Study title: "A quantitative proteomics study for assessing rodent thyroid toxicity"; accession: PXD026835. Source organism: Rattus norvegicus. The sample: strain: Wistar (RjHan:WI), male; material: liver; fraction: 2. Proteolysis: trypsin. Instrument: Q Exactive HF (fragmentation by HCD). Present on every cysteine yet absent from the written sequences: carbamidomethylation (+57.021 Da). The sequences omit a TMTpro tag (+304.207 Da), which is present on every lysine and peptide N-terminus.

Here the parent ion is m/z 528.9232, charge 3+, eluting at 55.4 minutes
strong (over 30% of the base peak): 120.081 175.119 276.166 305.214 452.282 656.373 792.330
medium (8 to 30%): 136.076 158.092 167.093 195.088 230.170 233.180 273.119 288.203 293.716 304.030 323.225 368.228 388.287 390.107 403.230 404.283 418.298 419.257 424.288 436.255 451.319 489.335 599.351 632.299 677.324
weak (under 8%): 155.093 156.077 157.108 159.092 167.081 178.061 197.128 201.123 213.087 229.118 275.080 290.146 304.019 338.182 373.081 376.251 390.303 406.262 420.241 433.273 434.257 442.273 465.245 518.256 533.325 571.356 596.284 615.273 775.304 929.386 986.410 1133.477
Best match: FFGHCNDLDR 0.99
Mods: only the fixed ones
Error: +0.1 ppm
Matched intensity: 61%
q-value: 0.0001
From protein: COX assembly mitochondrial protein (Cmc2, A0A8I6A307)
Position in protein: 141-150
Organism: Rattus norvegicus
Neutral mass: 1583.748 Da
Annotated peaks: imm. F (120.081) | y1-H2O (157.108) | y1-NH3 (158.092) | GH-CO internal (167.093) | y1 (175.119) | GH internal (195.088) | DL-CO internal (201.123) | DL internal (229.118) | y2-NH3 (273.119) | CN internal (275.080) | y2 (290.146) | whole tag (305.214) | CND internal (390.107) | y3 (403.230) | a1 (424.288) | b1 (452.282) | y4 (518.256) | a2 (571.356) | b2 (599.351) | y5-NH3 (615.273) | y5 (632.299) | b3 (656.373) | y6-NH3 (775.304) | y6 (792.330) | y7 (929.386) | y8 (986.410) | y9 (1133.477)